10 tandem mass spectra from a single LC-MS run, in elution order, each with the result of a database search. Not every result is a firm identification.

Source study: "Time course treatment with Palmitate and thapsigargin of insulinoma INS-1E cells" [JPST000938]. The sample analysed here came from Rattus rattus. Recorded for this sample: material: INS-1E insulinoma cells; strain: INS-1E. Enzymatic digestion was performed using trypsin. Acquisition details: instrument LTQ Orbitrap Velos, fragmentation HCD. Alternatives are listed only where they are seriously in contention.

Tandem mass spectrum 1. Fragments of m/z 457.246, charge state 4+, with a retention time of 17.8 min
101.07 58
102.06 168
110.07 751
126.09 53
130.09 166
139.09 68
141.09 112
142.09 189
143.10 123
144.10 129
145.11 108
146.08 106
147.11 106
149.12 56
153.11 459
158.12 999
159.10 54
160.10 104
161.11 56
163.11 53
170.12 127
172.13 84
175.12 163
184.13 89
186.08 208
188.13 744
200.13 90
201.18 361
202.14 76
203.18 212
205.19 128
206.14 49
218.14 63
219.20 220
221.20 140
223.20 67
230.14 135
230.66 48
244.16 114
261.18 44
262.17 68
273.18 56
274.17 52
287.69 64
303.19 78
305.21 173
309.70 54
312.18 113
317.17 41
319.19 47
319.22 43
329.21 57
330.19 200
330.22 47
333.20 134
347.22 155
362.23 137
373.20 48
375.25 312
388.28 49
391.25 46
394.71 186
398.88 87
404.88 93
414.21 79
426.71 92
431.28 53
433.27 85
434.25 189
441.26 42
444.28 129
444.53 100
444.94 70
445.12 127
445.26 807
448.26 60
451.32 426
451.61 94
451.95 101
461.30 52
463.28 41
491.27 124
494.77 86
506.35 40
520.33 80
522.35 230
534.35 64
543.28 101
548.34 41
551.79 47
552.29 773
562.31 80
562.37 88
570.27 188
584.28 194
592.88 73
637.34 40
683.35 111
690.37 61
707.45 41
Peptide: [iTRAQ8plex]-RM[Oxidation]DEISDHAK[iTRAQ8plex] (0.60) / something else (0.40)
Neutral mass: 1824.955 Da
Labelled peaks: 552.29 -> y7^2; 110.07 -> immonium H; 451.32 -> y1; 522.35 -> y2; 584.28 -> b7^2; 305.21 -> intact tag; 102.06 -> immonium E; 683.35 -> y9^2; 543.28 -> y7-18^2; 426.71 -> b4^2; 461.30 -> b1; 330.22 -> y3^2

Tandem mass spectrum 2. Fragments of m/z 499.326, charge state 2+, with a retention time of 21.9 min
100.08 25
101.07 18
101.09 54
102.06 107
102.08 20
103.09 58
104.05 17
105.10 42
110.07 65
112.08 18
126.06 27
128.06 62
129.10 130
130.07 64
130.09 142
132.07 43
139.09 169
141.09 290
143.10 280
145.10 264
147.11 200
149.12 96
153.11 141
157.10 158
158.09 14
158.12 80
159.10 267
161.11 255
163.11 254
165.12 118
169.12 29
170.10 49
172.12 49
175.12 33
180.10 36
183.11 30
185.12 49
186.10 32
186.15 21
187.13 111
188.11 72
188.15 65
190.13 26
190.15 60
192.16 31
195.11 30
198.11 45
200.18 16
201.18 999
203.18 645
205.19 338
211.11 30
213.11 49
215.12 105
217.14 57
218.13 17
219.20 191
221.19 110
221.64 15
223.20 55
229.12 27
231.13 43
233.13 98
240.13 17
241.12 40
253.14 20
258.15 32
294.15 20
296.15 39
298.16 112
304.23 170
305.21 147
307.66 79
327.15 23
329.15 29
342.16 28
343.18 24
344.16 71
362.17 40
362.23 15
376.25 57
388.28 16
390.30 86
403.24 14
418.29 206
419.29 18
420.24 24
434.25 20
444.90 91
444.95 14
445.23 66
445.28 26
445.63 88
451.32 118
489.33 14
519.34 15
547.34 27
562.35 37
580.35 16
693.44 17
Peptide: unknown
Neutral mass: 996.637 Da

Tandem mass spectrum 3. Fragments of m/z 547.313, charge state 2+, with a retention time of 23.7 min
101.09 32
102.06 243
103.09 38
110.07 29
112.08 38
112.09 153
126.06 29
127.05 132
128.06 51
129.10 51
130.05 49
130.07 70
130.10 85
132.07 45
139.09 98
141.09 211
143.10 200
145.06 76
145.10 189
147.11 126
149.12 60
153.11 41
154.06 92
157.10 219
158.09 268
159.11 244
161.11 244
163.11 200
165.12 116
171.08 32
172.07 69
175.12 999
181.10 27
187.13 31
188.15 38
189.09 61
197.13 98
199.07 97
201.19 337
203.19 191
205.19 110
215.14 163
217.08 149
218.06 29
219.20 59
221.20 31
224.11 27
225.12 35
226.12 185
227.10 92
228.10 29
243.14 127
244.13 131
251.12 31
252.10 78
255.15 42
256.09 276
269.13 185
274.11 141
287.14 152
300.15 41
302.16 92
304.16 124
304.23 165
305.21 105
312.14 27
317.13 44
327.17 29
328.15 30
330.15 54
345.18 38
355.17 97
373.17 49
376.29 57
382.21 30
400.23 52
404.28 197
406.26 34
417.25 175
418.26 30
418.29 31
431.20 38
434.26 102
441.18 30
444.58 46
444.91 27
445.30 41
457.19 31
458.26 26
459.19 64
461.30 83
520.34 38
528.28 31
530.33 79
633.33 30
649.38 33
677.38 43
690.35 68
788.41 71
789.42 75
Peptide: [iTRAQ8plex]-VGSEIER (0.85) / something else (0.15)
Monoisotopic mass: 1092.6082 Da; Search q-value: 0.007; Neutral mass: 1092.611 Da; Order not shown by the fragments: S3-E4
Labelled peaks: 175.12 -> y1; 256.09 -> int. GSE-18; 158.09 -> y1-17; 102.06 -> immonium E; 404.28 -> b1; 417.25 -> y3; 112.09 -> immonium R-17; 287.14 -> y2-17; 274.11 -> int. GSE; 304.16 -> y2; 305.21 -> intact tag; 461.30 -> b2; 530.33 -> b3-18; 690.35 -> y6; 376.29 -> a1; 400.23 -> y3-17; 677.38 -> b4; 520.34 -> a3; 649.38 -> a4; 528.28 -> y4-18; 633.33 -> y5

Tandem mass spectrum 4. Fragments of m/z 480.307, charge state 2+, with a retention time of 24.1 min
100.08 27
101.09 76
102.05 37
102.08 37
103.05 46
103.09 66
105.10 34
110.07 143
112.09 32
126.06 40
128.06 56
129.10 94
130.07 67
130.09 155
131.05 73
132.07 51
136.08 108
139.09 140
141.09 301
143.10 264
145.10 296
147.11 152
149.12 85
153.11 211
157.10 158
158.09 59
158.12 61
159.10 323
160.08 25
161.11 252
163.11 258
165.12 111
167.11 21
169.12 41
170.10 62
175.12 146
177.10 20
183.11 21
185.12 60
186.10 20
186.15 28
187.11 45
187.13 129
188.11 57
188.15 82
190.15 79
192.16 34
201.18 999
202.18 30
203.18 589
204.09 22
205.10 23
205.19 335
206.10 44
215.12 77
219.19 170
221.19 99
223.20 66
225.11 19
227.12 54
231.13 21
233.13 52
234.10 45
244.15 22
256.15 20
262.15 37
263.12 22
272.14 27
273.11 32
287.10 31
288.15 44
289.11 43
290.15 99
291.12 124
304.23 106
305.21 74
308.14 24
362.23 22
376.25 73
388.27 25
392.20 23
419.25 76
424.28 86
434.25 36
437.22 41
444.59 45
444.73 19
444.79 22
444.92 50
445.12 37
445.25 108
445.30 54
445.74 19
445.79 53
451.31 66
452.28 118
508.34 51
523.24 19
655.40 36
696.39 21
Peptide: none found
Neutral mass: 958.599 Da

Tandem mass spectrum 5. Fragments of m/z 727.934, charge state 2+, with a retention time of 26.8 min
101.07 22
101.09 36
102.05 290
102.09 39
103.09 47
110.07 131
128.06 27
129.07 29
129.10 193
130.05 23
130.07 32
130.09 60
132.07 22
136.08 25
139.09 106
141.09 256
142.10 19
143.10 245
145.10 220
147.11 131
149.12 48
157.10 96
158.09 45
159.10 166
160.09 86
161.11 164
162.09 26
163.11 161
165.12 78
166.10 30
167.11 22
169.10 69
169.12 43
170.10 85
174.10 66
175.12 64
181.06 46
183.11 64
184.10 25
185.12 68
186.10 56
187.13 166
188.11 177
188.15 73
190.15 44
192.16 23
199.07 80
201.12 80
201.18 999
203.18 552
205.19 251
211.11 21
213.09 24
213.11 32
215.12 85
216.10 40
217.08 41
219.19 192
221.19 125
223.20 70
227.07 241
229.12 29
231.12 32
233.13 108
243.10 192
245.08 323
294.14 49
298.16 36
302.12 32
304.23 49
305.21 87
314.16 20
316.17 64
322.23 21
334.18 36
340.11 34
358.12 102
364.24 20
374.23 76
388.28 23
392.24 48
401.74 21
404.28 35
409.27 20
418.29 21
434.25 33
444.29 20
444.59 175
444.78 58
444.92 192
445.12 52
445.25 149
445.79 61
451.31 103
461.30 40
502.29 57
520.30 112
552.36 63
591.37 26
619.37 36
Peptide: [Acetyl]-AEDIK[iTRAQ8plex]TK[iTRAQ8plex] (0.65) / something else (0.35)
Neutral mass: 1453.853 Da
Labelled peaks: 102.05 -> immonium E; 243.10 -> b2; 451.31 -> y1; 358.12 -> b3; 305.21 -> intact tag; 552.36 -> y2; 340.11 -> b3-18

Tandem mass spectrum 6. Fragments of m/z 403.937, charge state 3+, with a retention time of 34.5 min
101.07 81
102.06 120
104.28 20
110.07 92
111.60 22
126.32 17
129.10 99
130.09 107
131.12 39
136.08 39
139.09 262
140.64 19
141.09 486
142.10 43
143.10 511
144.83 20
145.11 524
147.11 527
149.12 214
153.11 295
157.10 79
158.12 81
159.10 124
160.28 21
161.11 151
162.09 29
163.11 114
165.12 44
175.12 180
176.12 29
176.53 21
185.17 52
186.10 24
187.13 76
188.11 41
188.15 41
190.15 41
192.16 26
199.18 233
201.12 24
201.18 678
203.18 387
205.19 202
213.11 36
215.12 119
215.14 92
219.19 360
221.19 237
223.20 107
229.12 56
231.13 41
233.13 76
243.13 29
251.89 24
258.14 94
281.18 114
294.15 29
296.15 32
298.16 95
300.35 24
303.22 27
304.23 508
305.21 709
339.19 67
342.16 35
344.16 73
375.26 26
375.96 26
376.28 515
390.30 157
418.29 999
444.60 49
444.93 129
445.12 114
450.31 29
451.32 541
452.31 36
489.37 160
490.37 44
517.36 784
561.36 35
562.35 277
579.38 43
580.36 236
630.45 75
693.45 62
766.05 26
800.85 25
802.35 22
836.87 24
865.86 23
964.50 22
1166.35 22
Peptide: none found
Neutral mass: 1208.789 Da

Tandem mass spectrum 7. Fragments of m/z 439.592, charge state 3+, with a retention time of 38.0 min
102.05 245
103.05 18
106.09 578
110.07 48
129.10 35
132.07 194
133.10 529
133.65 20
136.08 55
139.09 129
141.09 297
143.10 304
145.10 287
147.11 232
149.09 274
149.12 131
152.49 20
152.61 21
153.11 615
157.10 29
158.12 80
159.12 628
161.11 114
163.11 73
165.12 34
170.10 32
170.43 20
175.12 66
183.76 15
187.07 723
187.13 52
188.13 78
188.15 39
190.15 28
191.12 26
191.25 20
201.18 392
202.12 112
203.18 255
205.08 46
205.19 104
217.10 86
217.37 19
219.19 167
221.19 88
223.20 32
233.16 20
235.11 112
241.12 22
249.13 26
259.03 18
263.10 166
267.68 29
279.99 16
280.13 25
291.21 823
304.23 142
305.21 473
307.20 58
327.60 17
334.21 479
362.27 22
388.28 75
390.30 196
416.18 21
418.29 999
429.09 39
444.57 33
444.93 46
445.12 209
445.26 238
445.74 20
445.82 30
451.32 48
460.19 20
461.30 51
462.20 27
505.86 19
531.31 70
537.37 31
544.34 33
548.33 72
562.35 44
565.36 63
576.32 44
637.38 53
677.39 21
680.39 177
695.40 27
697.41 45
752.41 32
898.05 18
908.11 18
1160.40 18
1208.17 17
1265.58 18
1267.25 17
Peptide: no confident match
Neutral mass: 1315.754 Da

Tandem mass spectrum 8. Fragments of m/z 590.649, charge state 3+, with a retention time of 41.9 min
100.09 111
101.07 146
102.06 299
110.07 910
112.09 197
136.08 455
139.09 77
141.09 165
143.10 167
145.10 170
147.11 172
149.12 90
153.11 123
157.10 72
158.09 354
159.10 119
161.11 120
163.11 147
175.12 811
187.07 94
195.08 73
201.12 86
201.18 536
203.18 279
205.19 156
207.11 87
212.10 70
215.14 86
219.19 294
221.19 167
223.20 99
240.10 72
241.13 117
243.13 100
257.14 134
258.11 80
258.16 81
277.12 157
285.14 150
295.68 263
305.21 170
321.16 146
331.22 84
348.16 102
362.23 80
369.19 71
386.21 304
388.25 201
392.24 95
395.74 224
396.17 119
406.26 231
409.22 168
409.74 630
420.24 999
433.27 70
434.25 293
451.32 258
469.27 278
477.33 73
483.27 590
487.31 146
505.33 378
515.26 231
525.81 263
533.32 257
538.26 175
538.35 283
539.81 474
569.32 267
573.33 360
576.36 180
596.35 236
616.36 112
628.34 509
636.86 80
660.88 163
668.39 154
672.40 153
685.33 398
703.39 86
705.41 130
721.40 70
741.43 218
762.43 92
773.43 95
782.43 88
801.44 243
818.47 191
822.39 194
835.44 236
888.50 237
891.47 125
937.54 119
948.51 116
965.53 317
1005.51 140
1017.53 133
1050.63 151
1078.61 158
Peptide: [iTRAQ8plex]-ERVEFILEQM[Oxidation]R (0.75) / something else (0.25)
Neutral mass: 1768.925 Da
Labelled peaks: 175.12 -> y1; 409.74 -> b4^2; 483.27 -> b5^2; 628.34 -> y5-64; 539.81 -> b6^2; 573.33 -> b2-17; 158.09 -> y1-17; 965.53 -> b5; 386.21 -> y3-64; 102.06 -> immonium E; 434.25 -> b1; 569.32 -> precursor-64^3; 295.68 -> b2^2; 801.44 -> b4-17; 888.50 -> y7-64; 596.35 -> b7^2; 515.26 -> y4-64; 406.26 -> a1; 741.43 -> y6-64; 112.09 -> immonium R-17; 818.47 -> b4; 305.21 -> intact tag; 660.88 -> b8^2; 1078.61 -> b6; 672.40 -> b3-17; 1050.63 -> a6; 101.07 -> immonium Q; 1017.53 -> y8-64; 937.54 -> a5; 948.51 -> b5-17; 258.16 -> y2-64

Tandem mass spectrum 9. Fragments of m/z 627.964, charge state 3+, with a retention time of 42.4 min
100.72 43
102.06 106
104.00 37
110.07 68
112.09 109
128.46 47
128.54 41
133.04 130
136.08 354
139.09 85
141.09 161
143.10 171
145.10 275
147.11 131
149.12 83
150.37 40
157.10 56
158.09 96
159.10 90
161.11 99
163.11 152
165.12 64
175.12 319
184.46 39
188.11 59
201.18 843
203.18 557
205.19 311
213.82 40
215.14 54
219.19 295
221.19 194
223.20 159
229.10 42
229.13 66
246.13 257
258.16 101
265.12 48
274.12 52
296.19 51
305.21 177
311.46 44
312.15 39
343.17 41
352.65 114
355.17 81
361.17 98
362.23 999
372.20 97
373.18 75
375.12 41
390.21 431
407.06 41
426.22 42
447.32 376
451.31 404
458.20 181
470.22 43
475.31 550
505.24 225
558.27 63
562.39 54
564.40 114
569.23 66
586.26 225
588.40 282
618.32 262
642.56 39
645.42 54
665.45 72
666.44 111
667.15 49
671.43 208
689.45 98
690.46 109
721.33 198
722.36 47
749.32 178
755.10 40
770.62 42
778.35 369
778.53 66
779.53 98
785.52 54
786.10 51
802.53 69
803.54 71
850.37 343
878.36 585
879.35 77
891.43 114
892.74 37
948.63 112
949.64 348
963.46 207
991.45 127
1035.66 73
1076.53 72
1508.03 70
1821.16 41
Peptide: unassigned
Neutral mass: 1880.870 Da

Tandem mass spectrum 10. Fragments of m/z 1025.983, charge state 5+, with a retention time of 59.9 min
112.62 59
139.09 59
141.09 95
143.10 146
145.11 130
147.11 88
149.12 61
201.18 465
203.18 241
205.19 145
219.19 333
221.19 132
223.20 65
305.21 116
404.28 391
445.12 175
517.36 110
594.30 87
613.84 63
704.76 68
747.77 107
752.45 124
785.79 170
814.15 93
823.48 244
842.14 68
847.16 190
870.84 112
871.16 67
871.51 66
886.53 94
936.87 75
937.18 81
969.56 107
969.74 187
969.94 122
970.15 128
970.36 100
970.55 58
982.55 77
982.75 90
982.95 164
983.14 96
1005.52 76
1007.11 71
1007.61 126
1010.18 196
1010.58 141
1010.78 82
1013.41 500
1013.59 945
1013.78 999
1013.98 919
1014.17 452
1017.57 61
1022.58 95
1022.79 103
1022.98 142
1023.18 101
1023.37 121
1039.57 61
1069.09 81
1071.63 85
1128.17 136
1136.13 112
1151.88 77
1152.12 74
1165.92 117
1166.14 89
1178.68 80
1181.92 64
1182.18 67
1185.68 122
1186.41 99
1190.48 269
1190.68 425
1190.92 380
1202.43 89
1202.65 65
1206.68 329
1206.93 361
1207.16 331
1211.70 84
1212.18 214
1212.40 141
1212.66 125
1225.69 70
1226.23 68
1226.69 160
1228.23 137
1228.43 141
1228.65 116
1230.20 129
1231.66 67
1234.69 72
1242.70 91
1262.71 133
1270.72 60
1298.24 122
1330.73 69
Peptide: unidentified
Neutral mass: 5124.879 Da